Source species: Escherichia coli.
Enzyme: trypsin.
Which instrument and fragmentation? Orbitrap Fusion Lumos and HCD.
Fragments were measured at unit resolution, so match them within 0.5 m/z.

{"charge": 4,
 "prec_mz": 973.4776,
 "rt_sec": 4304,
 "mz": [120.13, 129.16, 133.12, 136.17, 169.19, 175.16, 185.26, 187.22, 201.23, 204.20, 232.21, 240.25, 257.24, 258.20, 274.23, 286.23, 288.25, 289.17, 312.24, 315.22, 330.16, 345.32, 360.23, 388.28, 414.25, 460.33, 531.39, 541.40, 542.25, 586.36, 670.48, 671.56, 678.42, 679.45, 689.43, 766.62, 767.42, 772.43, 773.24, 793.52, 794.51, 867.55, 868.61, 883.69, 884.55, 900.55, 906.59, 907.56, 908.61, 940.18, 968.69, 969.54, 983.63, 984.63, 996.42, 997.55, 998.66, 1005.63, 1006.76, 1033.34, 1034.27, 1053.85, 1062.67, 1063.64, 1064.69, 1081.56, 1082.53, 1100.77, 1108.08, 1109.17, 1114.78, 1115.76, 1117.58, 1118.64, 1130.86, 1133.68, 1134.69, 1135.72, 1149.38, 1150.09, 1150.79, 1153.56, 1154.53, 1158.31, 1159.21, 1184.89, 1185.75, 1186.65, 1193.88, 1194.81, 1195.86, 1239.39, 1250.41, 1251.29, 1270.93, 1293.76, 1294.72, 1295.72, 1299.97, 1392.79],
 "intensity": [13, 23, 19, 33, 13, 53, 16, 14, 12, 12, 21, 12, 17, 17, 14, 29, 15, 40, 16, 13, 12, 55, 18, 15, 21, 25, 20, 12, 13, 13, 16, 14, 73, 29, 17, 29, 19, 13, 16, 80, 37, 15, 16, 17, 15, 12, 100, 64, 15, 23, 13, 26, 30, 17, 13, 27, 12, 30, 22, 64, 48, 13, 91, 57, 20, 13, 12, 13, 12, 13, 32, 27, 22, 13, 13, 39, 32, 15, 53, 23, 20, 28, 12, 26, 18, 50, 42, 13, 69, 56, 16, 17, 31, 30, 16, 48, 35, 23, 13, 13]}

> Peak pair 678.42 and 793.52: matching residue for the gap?
Observed 115.10, residue mass 115.03, matched to aspartate (D).

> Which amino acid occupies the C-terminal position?
The residue is arginine (R).

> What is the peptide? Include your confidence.
* VWQQQGGKAPAMMAGHSLGEYSALVC(+57.02)AGVIDFADAVR - high, 99%

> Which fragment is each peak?
120.13: F immonium, 136.17: Y immonium, 175.16: y1, 257.24: y2-NH3, 274.23: y2, 286.23: b2, 345.32: y3, 414.25: b3, 460.33: y4, 531.39: y5, 670.48: b5, 678.42: y6, 679.45: y6 iso1, 793.52: y7, 794.51: y7 iso1, 883.69: b17 2+, 906.59: y8, 907.56: y8 iso1, 940.18: b18 2+, 968.69: b19 2+, 983.63: b9, 984.63: b9 iso1, 1005.63: y9, 1006.76: y9 iso1, 1033.34: b20 2+, 1062.67: y10, 1114.78: b21 2+, 1133.68: y11, 1134.69: y11 iso1, 1149.38: b22-H2O 2+, 1158.31: b22 2+, 1184.89: b23-H2O 2+, 1193.88: b23 2+, 1250.41: b24 2+, 1293.76: y12, 1294.72: y12 iso1, 1299.97: b25 2+, 1392.79: y13

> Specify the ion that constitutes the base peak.
For m/z 906.59, the assignment is y8: the last 8 residues (IDFADAVR), charge 1+.

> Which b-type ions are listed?
b2, b3, b5, b9, b17, b18, b19, b20, b21, b22, b23, b24 and b25.

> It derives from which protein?
Malonyl CoA-acyl carrier protein transacylase (fabD, P0AAI9), residues 76 to 112.

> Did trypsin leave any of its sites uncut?
1, namely after K8.